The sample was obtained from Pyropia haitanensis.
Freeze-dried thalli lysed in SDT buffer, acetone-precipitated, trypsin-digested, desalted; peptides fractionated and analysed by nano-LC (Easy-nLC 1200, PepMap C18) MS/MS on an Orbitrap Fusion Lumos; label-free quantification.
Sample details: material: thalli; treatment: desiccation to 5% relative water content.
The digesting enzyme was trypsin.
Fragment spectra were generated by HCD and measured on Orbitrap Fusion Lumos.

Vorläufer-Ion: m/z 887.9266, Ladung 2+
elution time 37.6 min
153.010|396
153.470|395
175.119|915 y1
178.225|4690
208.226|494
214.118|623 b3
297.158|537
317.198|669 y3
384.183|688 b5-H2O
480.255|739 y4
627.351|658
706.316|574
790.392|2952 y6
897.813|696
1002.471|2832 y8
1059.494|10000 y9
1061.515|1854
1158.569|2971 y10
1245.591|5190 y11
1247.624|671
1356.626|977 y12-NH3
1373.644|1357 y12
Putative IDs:
- GGVSTQSVGPDYFYAAR [99%]
Modifications: none | Formula: C79H115N21O26 | Calculated monoisotopic mass: 1773.8322 Da | Precursor mass error: +3.6 ppm | Intensity explained: 73% | Order not shown by the fragments: G1-V3, S4-T5, P10-D11, Y12-F13